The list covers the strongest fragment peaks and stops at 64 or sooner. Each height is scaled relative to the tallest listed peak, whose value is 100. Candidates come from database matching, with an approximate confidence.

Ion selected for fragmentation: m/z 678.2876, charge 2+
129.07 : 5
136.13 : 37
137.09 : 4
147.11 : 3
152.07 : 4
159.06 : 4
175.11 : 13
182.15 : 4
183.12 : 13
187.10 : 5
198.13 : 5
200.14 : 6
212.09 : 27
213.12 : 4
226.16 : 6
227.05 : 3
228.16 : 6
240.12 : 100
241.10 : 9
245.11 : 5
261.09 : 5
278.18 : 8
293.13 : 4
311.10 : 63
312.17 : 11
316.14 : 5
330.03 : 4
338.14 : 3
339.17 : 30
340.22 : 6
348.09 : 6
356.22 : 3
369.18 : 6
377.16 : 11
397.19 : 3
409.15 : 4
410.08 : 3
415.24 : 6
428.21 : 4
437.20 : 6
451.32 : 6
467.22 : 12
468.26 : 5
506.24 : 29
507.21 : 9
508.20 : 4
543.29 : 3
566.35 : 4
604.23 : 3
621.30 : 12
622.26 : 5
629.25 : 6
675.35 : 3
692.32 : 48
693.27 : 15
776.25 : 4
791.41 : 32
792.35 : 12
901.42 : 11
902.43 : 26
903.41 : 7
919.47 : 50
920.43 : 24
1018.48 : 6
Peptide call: (ac)-AS(ph)GVQVADEVCR
Probability: 0.99
Molecular formula: C51H87N16O23PS; Calculated mass: 1354.5588 Da; Bond coverage: 9 of 11; Source protein: Destrin (Dstn, Q9R0P5); Residues: 2-13; Species: Mus musculus; Order not shown by the fragments: A1-G3
Labelled peaks:
* 240.12 = b3-H3PO4
* 919.47 = y8
* 692.32 = y6
* 791.41 = y7
* 339.17 = b4-H3PO4
* 506.24 = y4
* 902.43 = y8-NH3
* 920.43 = y8 iso1
* 693.27 = y6 iso1
* 175.11 = y1
* 183.12 = b2-H3PO4
* 621.30 = y5
* 467.22 = b5-H3PO4
* 792.35 = y7 iso1
* 901.42 = y8-H2O
* 377.16 = y3
* 507.21 = y4 iso1
* 278.18 = y2
* 903.41 = y8-NH3 iso1
* 437.20 = b4
* 1018.48 = y9
* 261.09 = y2-NH3
* 622.26 = y5 iso1
* 468.26 = b5-H3PO4 iso1
* 566.35 = b6-H3PO4
* 409.15 = a4
* 675.35 = y6-NH3
* 338.14 = b3
* 604.23 = y5-NH3

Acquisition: Species sampled: Mus musculus. The instrument in this experiment was Orbitrap Fusion Lumos. Fragment masses are of low resolution, good to about 0.5 m/z.